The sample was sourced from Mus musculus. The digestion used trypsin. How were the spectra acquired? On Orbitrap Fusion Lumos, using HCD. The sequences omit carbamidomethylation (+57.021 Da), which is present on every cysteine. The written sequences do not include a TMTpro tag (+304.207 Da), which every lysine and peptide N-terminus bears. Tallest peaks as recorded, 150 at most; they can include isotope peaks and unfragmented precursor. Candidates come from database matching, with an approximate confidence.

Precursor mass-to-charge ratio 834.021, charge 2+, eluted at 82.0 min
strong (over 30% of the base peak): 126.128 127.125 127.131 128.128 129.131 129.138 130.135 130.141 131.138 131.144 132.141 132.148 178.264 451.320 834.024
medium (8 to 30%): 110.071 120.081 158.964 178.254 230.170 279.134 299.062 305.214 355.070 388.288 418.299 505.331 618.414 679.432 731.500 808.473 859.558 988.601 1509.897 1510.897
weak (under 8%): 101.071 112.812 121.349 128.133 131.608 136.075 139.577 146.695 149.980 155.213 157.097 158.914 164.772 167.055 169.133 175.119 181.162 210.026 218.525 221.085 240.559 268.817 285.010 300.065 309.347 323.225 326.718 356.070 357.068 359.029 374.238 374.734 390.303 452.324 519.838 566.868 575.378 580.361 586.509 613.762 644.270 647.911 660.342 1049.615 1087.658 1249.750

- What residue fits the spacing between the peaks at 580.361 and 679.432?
  The interval measures 99.071 and matches valine (V), residue mass 99.068.

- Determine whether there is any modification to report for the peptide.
  No, none to report.

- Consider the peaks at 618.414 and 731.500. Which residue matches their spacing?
  The observed gap, 113.086, agrees with the residue mass of leucine or isoleucine (L/I), 113.084.

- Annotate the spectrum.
  451.320 → y1+ +K
580.361 → y2+ +E
679.432 → y3+ +V
808.473 → y4+ +E
1049.615 → y6+ +LQ
418.299 → b1+ +L
505.331 → b2+ +S
618.414 → b3+ +L
731.500 → b4+ +L
859.558 → b5+ +Q
988.601 → b6+ +E
390.303 → a1+
101.071 → imm. Q
305.214 → whole tag
126.128 → reporter
127.125 → reporter
127.131 → reporter
128.128 → reporter
128.133 → reporter
129.131 → reporter
129.138 → reporter
130.135 → reporter
130.141 → reporter
131.138 → reporter
131.144 → reporter
132.141 → reporter
132.148 → reporter
452.324 → y1+ 13C

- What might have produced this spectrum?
    LSLLQEVEK, 99%

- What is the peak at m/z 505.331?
  That peak, m/z 505.331, is b2+: the first 2 residues (LS), charge 1+.

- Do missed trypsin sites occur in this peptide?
  It has none.

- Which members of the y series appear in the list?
  y1, y2, y3, y4 and y6.